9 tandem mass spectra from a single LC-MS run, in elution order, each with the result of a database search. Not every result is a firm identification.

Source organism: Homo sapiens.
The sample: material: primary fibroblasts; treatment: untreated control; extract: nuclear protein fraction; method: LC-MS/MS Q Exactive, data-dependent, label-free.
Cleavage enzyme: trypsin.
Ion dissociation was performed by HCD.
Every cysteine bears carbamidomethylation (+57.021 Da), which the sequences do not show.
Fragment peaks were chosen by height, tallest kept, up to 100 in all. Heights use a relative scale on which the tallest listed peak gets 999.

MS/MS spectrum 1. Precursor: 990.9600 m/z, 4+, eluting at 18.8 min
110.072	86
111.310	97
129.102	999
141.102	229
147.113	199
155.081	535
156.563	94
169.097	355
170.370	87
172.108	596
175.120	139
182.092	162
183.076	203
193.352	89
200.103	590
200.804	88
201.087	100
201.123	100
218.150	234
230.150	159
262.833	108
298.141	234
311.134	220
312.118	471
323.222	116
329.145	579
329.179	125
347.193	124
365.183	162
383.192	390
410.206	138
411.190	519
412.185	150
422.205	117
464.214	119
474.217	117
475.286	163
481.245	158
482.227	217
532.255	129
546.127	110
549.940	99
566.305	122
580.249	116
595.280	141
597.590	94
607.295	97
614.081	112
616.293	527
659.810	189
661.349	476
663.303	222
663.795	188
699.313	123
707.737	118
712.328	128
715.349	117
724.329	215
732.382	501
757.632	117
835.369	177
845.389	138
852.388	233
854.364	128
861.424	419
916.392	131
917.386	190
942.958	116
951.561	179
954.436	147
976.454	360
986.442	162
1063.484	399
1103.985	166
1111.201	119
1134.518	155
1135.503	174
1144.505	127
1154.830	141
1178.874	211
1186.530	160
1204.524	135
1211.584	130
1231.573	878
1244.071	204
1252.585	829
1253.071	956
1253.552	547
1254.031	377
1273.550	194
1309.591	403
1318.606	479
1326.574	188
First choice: QAEVANQETKEDLPAENGETKTEESPASDEAGEKEAK selected as M+1 (confidence 0.60) or QAEVANQETKEDLPAEN[+0.9840]GETKTEESPASDEAGEKEAK (confidence 0.25)
From protein: Non-histone chromosomal protein HMG-14 (HMGN1, P05114) | Measured neutral mass: 3959.811 Da (M+1 peak)
What each peak is under the best match: 129.102: y1-H2O, 141.102: int(PA-CO), 147.113: y1, 169.097: int(PA), 172.108: a2, 182.092: b2-H2O, 183.076: b2-NH3, 200.103: b2, 201.087: int(AE), 201.123: y2-NH3, 218.150: y2, 230.150: int(TK), 298.141: int(PAE), 311.134: b3-H2O, 312.118: b3-NH3, 329.145: b3, 329.179: y3-H2O, 347.193: y3, 410.206: b4-H2O, 411.190: b4-NH3, 474.217: int(TKED), 475.286: y4, 481.245: b5-H2O, 482.227: b5-NH3, 532.255: y10++, 595.280: b6-H2O, 607.295: y12-H2O++, 616.293: y12++, 659.810: y13++, 661.349: y6, 663.303: b12-H2O++, 663.795: b12-NH3++, 715.349: y7-NH3, 724.329: y14++, 732.382: y7, 835.369: y24+++, 852.388: b8-H2O, 861.424: y8, 954.436: y27+++, 976.454: y9, 986.442: prec-NH3++++, 1063.484: y10, 1103.985: y21++, 1134.518: y11, 1231.573: y12, 1244.071: y24-NH3++, 1252.585: y24++, 1318.606: y13, 1326.574: b12-NH3

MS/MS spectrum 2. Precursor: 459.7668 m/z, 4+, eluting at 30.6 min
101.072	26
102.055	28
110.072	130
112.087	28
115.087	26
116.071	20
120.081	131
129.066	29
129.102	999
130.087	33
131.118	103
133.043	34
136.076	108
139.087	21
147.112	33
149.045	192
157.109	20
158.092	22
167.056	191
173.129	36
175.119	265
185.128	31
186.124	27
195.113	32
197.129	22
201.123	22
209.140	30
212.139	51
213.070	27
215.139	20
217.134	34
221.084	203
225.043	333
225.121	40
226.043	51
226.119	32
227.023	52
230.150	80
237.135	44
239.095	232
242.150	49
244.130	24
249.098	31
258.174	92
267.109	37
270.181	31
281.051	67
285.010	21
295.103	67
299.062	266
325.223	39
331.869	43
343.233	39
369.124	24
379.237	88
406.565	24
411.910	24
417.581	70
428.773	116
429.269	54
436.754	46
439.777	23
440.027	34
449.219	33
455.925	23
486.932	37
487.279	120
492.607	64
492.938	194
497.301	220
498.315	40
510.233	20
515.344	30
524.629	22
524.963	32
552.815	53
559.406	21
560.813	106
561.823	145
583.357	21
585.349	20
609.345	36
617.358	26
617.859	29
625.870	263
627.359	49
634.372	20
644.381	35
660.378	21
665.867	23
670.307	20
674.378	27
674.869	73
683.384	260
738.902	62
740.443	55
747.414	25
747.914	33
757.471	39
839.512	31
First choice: TKLQN[+0.9840]KEHVIEALRR (confidence 0.95)
Monoisotopic mass: 1835.0377 Da | From protein: Large ribosomal subunit protein uL16 (RPL10, P27635) | Measured neutral mass: 1835.038 Da | Stretches of unproven order: T1-K2, A12-R14
What each peak is: 101.072: imm. Q, 102.055: imm. E, 110.072: imm. H, 112.087: imm. R-NH3, 157.109: y1-H2O, 158.092: y1-NH3, 175.119: y1, 212.139: b2-H2O, 230.150: b2, 258.174: y4++, 325.223: b3-H2O, 331.869: y8+++, 343.233: b3, 379.237: y6++, 417.581: y10+++, 428.773: y7++, 455.925: y11+++, 497.301: y8++, 498.315: y4-NH3, 510.233: int(N[+0.9840]KEH), 515.344: y4, 552.815: y9-H2O++, 561.823: y9++, 617.358: y10-NH3++, 617.859: y10-NH3++ M+1, 625.870: y10++, 627.359: y5-NH3, 644.381: y5, 674.378: y11-H2O++, 674.869: y11-NH3++, 683.384: y11++, 738.902: y12-NH3++, 740.443: y6-NH3, 747.414: y12++, 747.914: y12++ M+1, 757.471: y6, 839.512: y7-NH3

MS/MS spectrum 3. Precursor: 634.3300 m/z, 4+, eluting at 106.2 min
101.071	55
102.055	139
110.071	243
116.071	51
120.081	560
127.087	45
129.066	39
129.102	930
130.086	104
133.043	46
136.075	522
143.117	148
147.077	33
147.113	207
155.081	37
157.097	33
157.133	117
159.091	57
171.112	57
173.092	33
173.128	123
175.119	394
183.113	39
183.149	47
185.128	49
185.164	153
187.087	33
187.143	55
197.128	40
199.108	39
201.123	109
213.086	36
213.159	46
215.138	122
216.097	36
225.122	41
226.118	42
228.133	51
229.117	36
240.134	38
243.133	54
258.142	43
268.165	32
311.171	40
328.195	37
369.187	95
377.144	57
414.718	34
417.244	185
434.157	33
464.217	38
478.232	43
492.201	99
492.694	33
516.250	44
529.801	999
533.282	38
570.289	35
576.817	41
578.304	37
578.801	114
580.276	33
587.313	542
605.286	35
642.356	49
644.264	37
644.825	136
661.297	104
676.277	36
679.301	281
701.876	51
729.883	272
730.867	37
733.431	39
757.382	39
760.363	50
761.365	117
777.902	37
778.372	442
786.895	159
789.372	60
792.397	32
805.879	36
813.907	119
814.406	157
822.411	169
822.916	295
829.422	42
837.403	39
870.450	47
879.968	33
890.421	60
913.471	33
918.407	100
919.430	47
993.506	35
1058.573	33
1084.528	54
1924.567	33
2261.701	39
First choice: DGKYSQVLANGLDN[+0.9840]KLREDLER (confidence 0.99)
Monoisotopic mass: 2533.2772 Da | From protein: Small ribosomal subunit protein uS13 (RPS18, P62269) | Measured neutral mass: 2533.291 Da | Stretches of unproven order: D1-Y4, S5-Q6, G11-L12, K15-D19, L20-E21
What each peak is: 101.071: imm. Q, 102.055: imm. E, 136.075: imm. Y, 143.117: int(GL-CO), 157.133: int(LA-CO), 171.112: int(GL), 175.119: y1, 185.128: int(LA), 185.164: int(VL-CO), 201.123: int(LD-CO), 213.159: int(VL), 215.138: int(LE-CO), 216.097: int(SQ), 225.122: int(LE-H2O), 228.133: int(QV), 229.117: int(LD), 243.133: int(LE), 417.244: y3, 464.217: b4, 529.801: y8++, 578.304: y9-H2O++, 578.801: y9-NH3++, 587.313: y9++, 644.825: y10++, 661.297: b6-H2O, 679.301: b6, 729.883: y12++, 760.363: b7-H2O, 777.902: y13-H2O++, 778.372: b7, 786.895: y13++, 813.907: y14-NH3++, 814.406: y14-NH3++ M+1, 822.411: y14++, 822.916: y14++ M+1, 870.450: y15-NH3++, 913.471: y7-NH3, 993.506: b18-NH3++

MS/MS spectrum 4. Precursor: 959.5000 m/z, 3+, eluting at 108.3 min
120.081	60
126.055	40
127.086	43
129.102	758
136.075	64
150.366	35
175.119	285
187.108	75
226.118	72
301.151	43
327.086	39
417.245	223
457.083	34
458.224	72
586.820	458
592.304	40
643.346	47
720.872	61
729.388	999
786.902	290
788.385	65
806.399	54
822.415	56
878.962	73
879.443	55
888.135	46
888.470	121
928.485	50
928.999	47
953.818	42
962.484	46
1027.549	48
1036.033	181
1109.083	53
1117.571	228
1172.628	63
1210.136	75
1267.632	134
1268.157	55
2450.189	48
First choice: DVKDGKYSQVLAN[+0.9840]GLDNKLREDLER (confidence 0.99)
Monoisotopic mass: 2875.4676 Da | From protein: Small ribosomal subunit protein uS13 (RPS18, P62269) | Measured neutral mass: 2875.478 Da | Stretches of unproven order: D1-V2, G5-K6, S8-Q9, G14-D16, N17-D22, L23-E24
What each peak is: 136.075: imm. Y, 175.119: y1, 187.108: a2, 301.151: int(KDG), 417.245: y3, 458.224: b4, 586.820: y9++, 643.346: b6, 720.872: y12-NH3++, 729.388: y12++, 786.902: y13++, 788.385: b7-H2O, 806.399: b7, 822.415: y14++, 878.962: y15++, 888.135: y23+++, 888.470: y23+++ M+1, 928.485: y16++, 953.818: prec-NH3+++, 1036.033: y18++, 1117.571: y19++, 1172.628: y9, 1210.136: y21++, 1267.632: y22++

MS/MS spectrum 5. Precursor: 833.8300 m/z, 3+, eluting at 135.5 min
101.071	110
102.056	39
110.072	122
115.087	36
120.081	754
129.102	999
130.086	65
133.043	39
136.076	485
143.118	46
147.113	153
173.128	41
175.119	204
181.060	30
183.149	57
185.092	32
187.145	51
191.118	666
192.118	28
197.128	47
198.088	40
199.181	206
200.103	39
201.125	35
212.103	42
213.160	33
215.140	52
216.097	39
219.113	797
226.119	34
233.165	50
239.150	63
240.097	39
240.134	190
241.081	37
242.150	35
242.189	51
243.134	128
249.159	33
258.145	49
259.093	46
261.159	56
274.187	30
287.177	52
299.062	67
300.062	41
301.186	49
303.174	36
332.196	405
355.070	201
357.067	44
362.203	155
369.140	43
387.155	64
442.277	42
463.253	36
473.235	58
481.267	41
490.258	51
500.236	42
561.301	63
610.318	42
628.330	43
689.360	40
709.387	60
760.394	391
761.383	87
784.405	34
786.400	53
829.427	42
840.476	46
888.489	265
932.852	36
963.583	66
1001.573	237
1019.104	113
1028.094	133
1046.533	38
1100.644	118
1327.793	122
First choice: AFLIEEQKIVVKVLKAQAQSQK selected as M+1 (confidence 0.65) or AFLIEEQ[+0.9840]KIVVKVLKAQAQSQK (confidence 0.25)
From protein: Large ribosomal subunit protein eL34 (RPL34, P49207) | Measured neutral mass: 2498.468 Da (M+1 peak)
What each peak is under the best match: 101.071: imm. Q, 102.056: imm. E, 120.081: imm. F, 129.102: y1-H2O, 130.086: y1-NH3, 147.113: y1, 191.118: a2, 198.088: int(QS-H2O), 200.103: int(AQ), 213.160: int(IV), 215.140: int(IE-CO), 216.097: int(QS), 219.113: b2, 233.165: int(FL-CO), 241.081: int(EE-H2O), 243.134: int(IE), 258.145: y2-NH3, 259.093: int(EE), 261.159: int(FL), 332.196: b3, 362.203: y3, 473.235: y4-NH3, 490.258: y4, 500.236: int(IEEQ), 561.301: y5, 689.360: y6, 760.394: y7, 888.489: y8, 1001.573: y9, 1100.644: y10, 1327.793: y12

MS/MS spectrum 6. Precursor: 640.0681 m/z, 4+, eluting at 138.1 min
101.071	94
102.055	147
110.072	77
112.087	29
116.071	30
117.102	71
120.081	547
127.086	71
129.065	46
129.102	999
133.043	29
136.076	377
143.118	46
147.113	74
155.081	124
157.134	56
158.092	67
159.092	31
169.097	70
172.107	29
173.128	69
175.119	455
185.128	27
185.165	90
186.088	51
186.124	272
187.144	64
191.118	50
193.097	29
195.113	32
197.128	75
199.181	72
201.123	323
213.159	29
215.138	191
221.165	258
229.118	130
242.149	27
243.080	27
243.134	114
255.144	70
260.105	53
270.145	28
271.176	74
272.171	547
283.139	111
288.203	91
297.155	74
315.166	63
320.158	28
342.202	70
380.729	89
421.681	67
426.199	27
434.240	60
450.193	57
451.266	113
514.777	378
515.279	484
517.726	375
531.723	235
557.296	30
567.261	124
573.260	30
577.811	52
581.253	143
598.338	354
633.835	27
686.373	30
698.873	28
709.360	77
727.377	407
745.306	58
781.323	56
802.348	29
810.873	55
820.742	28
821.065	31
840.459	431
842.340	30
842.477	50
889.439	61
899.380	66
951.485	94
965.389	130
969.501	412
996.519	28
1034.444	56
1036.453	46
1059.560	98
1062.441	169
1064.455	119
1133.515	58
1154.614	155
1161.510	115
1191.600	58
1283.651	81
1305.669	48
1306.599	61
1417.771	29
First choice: PGQCGRADGYVLEGKELEFYLR (confidence 0.99)
Monoisotopic mass: 2556.2431 Da | From protein: Small ribosomal subunit protein eS8 (RPS8, P62241) | Measured neutral mass: 2556.243 Da | Stretches of unproven order: C4-R6, A7-D8, G14-K15
What each peak is: 101.071: imm. Q, 102.055: imm. E, 112.087: imm. R-NH3, 120.081: imm. F, 127.086: a2, 133.043: imm. C(cam), 136.076: imm. Y, 155.081: b2, 158.092: y1-NH3, 175.119: y1, 185.165: int(VL-CO), 186.088: int(GQ), 186.124: int(GK), 213.159: int(VL), 215.138: int(LE-CO), 243.134: int(LE), 255.144: a3, 271.176: y2-NH3, 283.139: b3, 288.203: y2, 297.155: int(EGK-H2O), 315.166: int(EGK), 320.158: int(GYV), 342.202: int(VLE), 421.681: b8++, 434.240: y3-NH3, 450.193: b9++, 451.266: y3, 531.723: b10++, 577.811: y9++, 581.253: b11++, 598.338: y4, 698.873: y11++, 709.360: y5-H2O, 727.377: y5, 820.742: y21+++, 840.459: y6, 899.380: b9, 951.485: y16++, 969.501: y7, 1034.444: a10, 1062.441: b10, 1133.515: a11, 1154.614: y9, 1161.510: b11, 1283.651: y10

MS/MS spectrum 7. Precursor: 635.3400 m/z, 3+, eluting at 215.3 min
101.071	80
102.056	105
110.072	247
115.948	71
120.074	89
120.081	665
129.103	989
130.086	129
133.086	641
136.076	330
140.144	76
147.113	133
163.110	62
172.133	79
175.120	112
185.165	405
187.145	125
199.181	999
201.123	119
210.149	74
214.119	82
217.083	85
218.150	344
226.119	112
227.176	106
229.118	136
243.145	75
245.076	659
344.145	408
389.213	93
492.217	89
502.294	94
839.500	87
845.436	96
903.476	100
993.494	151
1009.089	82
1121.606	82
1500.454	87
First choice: IIDEVVN[+0.9840]KFLDDLGNAK (confidence 0.75) or IIDEVVNKFLDDLGN[+0.9840]AK (confidence 0.10)
From protein: BAG family molecular chaperone regulator 2 (BAG2, O95816) | Measured neutral mass: 1902.998 Da
What each peak is under the best match: 102.056: imm. E, 120.081: imm. F, 129.103: y1-H2O, 130.086: y1-NH3, 147.113: y1, 199.181: a2, 201.123: y2-NH3, 218.150: y2, 227.176: b2, 344.145: int(DEV), 389.213: y4, 502.294: y5, 845.436: y8

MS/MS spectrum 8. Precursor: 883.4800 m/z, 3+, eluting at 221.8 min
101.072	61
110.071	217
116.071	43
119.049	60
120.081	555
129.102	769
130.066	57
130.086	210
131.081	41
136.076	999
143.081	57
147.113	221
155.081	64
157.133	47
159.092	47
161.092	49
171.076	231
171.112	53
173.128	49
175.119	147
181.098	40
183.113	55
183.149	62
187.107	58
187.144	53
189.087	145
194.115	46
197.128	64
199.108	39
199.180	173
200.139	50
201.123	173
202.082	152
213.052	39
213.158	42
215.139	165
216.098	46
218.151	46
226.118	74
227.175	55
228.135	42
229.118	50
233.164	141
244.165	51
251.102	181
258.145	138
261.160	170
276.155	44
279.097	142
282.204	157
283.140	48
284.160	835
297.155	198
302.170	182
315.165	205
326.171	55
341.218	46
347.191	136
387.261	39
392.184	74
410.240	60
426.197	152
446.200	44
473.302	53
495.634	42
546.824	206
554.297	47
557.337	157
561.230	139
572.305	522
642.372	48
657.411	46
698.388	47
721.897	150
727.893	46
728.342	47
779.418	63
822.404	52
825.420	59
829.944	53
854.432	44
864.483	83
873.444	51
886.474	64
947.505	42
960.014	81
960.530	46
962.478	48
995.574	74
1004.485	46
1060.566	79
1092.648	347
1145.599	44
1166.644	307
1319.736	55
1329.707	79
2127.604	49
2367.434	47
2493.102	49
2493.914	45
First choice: STLIN[+0.9840]SLFLTDLYPERVIPGAAEK (confidence 0.80) or STLINSLFLTDLYPERVIPGAAEK selected as M+1 (confidence 0.15)
From protein: Septin-2 (SEPTIN2, Q15019) | Measured neutral mass: 2647.418 Da
What each peak is under the best match: 120.081: imm. F, 129.102: y1-H2O, 130.066: y2-NH3++, 130.086: y1-NH3, 136.076: imm. Y, 143.081: int(AA), 147.113: y1, 155.081: int(PG), 161.092: a2, 171.076: b2-H2O, 173.128: int(SL-CO), 183.113: int(SL-H2O), 187.144: int(TL-CO), 189.087: b2, 197.128: int(TL-H2O), 199.180: int(LI-CO), 201.123: int(SL), 213.158: int(VI), 215.139: int(TL), 226.118: int(PGA), 227.175: int(LI), 229.118: int(IN[+0.9840]), 233.164: int(LF-CO), 258.145: y2-H2O, 261.160: int(LF), 276.155: y2, 284.160: b3-H2O, 297.155: int(PGAA), 302.170: b3, 347.191: y3, 426.197: int(PGAAE), 554.297: y6-H2O, 572.305: y6, 721.897: y13++, 779.418: y14++, 829.944: y15++, 886.474: y16++, 960.014: y17++, 1166.644: y11, 1329.707: y12

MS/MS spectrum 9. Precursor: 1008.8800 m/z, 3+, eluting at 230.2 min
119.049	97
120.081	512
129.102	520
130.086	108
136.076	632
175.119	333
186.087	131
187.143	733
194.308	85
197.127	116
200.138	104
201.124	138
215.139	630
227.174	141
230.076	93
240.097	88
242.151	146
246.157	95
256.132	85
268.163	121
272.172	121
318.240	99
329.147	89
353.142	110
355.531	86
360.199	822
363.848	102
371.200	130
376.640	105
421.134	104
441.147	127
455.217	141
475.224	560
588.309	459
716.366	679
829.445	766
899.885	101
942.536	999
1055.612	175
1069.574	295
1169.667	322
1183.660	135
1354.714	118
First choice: TIEELQN[+0.9840]KILTATVDNANILLQIDNAR (confidence 0.40) or TIEELQ[+0.9840]NKILTATVDNANILLQIDNAR (confidence 0.35) or TIEELQNKILTATVDN[+0.9840]ANILLQIDNAR (confidence 0.10)
From protein: Keratin, type I cytoskeletal 17 (KRT17, Q04695) | Measured neutral mass: 3023.618 Da
What each peak is under the best match: 175.119: y1, 186.087: int(NA), 187.143: a2, 197.127: b2-H2O, 201.124: int(TV), 215.139: b2, 227.174: int(IL), 230.076: int(DN), 242.151: int(LQ), 246.157: y2, 329.147: int(VDN), 360.199: y3, 455.217: b4-H2O, 475.224: y4, 588.309: y5, 716.366: y6, 829.445: y7, 942.536: y8, 1055.612: y9, 1169.667: y10, 1183.660: b10